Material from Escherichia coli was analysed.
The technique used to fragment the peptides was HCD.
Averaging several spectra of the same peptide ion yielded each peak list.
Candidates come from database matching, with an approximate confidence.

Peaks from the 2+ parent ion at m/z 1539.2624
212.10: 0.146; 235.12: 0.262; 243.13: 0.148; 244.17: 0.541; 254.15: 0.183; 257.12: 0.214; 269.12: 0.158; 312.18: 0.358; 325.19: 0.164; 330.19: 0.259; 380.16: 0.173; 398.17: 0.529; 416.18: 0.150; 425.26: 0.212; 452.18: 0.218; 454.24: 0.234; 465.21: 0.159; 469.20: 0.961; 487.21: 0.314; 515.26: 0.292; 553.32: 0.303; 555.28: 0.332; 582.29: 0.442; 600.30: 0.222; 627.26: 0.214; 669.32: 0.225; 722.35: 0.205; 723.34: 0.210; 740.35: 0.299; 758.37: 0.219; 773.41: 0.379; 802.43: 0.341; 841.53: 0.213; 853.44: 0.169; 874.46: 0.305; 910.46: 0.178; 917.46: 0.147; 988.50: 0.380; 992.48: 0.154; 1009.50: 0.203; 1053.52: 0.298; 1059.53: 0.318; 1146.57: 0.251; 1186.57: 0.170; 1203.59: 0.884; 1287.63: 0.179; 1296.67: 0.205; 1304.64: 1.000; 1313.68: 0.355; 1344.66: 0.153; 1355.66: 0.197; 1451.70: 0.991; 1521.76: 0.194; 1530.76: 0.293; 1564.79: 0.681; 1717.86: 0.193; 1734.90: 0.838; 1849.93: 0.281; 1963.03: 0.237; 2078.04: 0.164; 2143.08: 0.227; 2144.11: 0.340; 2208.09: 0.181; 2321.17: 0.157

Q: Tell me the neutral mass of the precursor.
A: 3076.510 Da, obtained as 2 × (m/z − 1.00728).

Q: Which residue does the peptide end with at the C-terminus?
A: That is arginine (R).

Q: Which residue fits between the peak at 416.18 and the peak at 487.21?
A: A difference of 71.03 is observed; it matches alanine (A), residue mass 71.04.

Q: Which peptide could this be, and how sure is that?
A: ETGQALSALEDLDGLLFTGSANTGYQLHR
How sure: near certain

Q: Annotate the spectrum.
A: 312.18 = y2, 425.26 = y3, 553.32 = y4, 773.41 = y6, 874.46 = y7, 988.50 = y8, 1059.53 = y9, 1146.57 = y10, 1203.59 = y11, 1304.64 = y12, 1451.70 = y13, 1564.79 = y14, 1734.90 = y16, 1849.93 = y17, 1963.03 = y18, 2078.04 = y19, 416.18 = b4, 487.21 = b5, 600.30 = b6, 758.37 = b8, 1186.57 = y11-NH3, 1717.86 = y16-NH3, 398.17 = b4-H2O, 469.20 = b5-H2O, 582.29 = b6-H2O, 669.32 = b7-H2O, 853.44 = b9-H2O, 1530.76 = parent-NH3^2, 243.13 = int LE, 257.12 = int GQA

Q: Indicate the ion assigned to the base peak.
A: Assignment for m/z 1304.64: y12, i.e. the last 12 residues (TGSANTGYQLHR), charge 1+.

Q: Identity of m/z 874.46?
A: mz=874.46; ion=y7; description=the last 7 residues (TGYQLHR), charge 1+

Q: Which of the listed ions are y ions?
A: y2, y3, y4, y6, y7, y8, y9, y10, y11, y12, y13, y14, y16, y17, y18 and y19.

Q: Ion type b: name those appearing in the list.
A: b4, b5, b6 and b8.